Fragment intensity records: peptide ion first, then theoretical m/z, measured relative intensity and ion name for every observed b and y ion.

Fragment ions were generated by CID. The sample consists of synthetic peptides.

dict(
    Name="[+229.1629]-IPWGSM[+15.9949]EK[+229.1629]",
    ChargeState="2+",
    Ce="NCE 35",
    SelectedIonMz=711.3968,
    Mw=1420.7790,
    data={
    343.254: (0.65, "b1+"),
    376.276: (0.12, "y1+"),
    540.273: (0.41, "y7++"),
    796.407: (0.12, "y5+"),
    1079.539: (1.00, "y7+")
}
)

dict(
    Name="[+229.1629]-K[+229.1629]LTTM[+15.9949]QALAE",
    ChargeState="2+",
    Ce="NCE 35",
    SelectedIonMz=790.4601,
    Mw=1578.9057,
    data={
    525.325: (0.03, "b5++"),
    531.277: (0.01, "y5+"),
    587.428: (0.05, "b1+"),
    589.354: (0.20, "b6++"),
    624.873: (0.84, "b7++"),
    681.415: (0.83, "b8++"),
    700.512: (0.03, "b2+"),
    716.934: (1.00, "b9++"),
    801.560: (0.02, "b3+"),
    902.608: (0.02, "b4+"),
    1049.643: (0.03, "b5+"),
    1177.702: (0.02, "b6+"),
    1248.739: (0.02, "b7+")
}
)

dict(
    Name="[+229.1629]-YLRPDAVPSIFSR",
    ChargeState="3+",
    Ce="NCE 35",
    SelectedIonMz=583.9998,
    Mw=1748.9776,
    data={
    175.119: (0.01, "y1+"),
    331.713: (0.10, "b3++"),
    353.698: (0.03, "y6++"),
    393.234: (0.03, "b1+"),
    409.219: (0.01, "y3+"),
    437.753: (1.00, "b5++"),
    473.271: (0.11, "b6++"),
    506.318: (0.04, "b2+"),
    522.303: (0.08, "y4+"),
    571.332: (0.02, "b8++"),
    609.336: (0.03, "y5+"),
    614.848: (0.10, "b9++"),
    662.419: (0.04, "b3+"),
    671.390: (0.14, "b10++"),
    679.383: (0.02, "y12++"),
    706.388: (0.24, "y6+"),
    744.924: (0.11, "b11++"),
    788.440: (0.08, "b12++"),
    805.457: (0.05, "y7+"),
    876.494: (0.32, "y8+"),
    1044.604: (0.02, "b7+"),
    1088.573: (0.04, "y10+")
}
)

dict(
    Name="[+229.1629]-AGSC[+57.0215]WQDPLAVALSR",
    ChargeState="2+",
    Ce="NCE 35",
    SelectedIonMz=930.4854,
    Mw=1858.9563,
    data={
    301.207: (0.01, "b1+"),
    358.229: (0.01, "b2+"),
    445.261: (0.02, "b3+"),
    446.272: (0.03, "y4+"),
    545.341: (0.02, "y5+"),
    605.291: (0.04, "b4+"),
    616.378: (0.02, "y6+"),
    708.359: (0.01, "y12++"),
    791.371: (0.04, "b5+"),
    826.515: (1.00, "y8+"),
    919.429: (0.03, "b6+"),
    941.541: (0.03, "y9+"),
    1034.456: (0.86, "b7+"),
    1069.600: (0.03, "y10+"),
    1244.593: (0.02, "b9+"),
    1255.679: (0.04, "y11+"),
    1315.630: (0.03, "b10+"),
    1414.699: (0.04, "b11+"),
    1415.710: (0.04, "y12+"),
    1485.736: (0.02, "b12+"),
    1502.742: (0.02, "y13+"),
    1559.763: (0.04, "y14+"),
    1598.820: (0.01, "b13+"),
    1685.852: (0.02, "b14+")
}
)

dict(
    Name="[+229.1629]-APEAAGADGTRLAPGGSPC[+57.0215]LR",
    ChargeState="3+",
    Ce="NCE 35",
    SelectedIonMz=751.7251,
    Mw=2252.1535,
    data={
    273.147: (0.02, "y4++"),
    301.207: (0.05, "b1+"),
    422.211: (0.01, "y8++"),
    527.303: (0.04, "b3+"),
    545.286: (0.02, "y4+"),
    598.340: (0.02, "b4+"),
    613.820: (0.04, "b11++"),
    632.318: (0.03, "y5+"),
    669.377: (0.04, "b5+"),
    670.362: (0.03, "b12++"),
    671.356: (1.00, "y13++"),
    705.881: (0.09, "b13++"),
    726.398: (0.02, "b6+"),
    728.870: (0.01, "y14++"),
    782.918: (0.01, "b15++"),
    792.899: (0.02, "y16++"),
    797.435: (0.03, "b7+"),
    811.428: (0.02, "b16++"),
    828.418: (0.03, "y17++"),
    843.414: (0.13, "y8+"),
    854.944: (0.08, "b17++"),
    863.936: (0.11, "y18++"),
    912.462: (0.32, "b8+"),
    914.451: (0.06, "y9+"),
    928.458: (0.01, "y19++"),
    969.484: (0.03, "b9+"),
    976.984: (0.46, "y20++"),
    983.486: (0.04, "b19++"),
    1027.535: (0.05, "y10+"),
    1040.028: (0.03, "b20++"),
    1341.706: (0.01, "y13+")
}
)